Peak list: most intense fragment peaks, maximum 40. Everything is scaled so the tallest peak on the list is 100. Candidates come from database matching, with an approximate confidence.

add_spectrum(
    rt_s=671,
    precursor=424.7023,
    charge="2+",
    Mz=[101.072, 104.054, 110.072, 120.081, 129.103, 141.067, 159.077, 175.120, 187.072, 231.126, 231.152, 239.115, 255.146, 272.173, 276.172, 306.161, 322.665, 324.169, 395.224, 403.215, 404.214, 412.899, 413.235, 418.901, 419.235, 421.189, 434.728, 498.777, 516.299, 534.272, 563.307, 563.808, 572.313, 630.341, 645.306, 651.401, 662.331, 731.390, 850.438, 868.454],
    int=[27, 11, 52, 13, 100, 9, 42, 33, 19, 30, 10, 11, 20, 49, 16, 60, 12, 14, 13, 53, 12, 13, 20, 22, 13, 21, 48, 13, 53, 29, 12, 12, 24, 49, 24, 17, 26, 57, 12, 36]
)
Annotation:
ion	m/z
imm. Q	101.072
imm. M	104.054
a2	159.077
y1	175.120
b2	187.072
y2	306.161
y5-H2O(2+)	322.665
y3	421.189
y4	534.272
y5-NH3	645.306
y5	662.331
Match: DAQLDMR - high, 99%
Mods: none
Chemical formula: C33H57N11O13S
Cleavages seen: 5 of 6
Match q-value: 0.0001
Protein's organism: Acididesulfobacillus acetoxydans
Order not shown by the fragments: D1-A2
Probably mixed in: KFKHTNIMPR (3+), giving y2 272.173, b2 276.172, y3 403.215, y4 516.299, y5 630.341, y6 731.390, y7 868.454

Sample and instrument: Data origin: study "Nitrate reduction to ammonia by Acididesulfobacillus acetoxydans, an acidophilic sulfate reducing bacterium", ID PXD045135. Taxonomy: Acididesulfobacillus acetoxydans. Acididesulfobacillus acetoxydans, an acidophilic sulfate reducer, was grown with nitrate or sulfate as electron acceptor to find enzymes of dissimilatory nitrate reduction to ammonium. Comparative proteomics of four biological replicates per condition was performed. Sample details: strain: DSM 29876; material: cells; medium: anoxic basal medium with glycerol and yeast extract; time: mid-exponential phase; treatment: sulfate as electron acceptor (20 mM sulfate). Digestion protease: trypsin. Note that the data were acquired on Orbitrap Exploris 480 with HCD fragmentation.